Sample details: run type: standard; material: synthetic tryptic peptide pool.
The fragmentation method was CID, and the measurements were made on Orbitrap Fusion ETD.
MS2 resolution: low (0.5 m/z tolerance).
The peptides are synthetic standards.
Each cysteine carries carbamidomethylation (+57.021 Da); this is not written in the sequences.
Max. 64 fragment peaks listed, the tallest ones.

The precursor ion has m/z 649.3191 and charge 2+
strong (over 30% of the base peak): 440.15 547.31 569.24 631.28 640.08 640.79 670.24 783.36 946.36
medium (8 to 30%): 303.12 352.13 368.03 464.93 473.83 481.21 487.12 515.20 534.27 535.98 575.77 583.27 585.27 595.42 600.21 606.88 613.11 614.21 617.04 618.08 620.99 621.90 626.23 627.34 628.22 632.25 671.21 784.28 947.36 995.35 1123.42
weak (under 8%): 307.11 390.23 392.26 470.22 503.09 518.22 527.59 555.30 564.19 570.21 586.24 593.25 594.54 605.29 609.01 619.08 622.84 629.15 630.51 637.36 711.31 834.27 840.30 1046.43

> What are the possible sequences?
FGFYLTEHQR, firm

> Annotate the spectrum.
640.08 p-H2O++; 670.24 y5; 783.36 y6; 440.15 y3; 547.31 y8++; 569.24 y4; 946.36 y7; 575.77 y9++; 473.83 y7++; 352.13 b3; 671.21 y5 M+1; 600.21 a5; 628.22 b5; 487.12 a4; 784.28 y6 M+1; 995.35 b8; 1123.42 b9; 515.20 b4; 303.12 y2; 947.36 y7 M+1; 840.30 b7-H2O; 711.31 b6-H2O; 629.15 b5 M+1; 570.21 y4 M+1; 392.26 y6++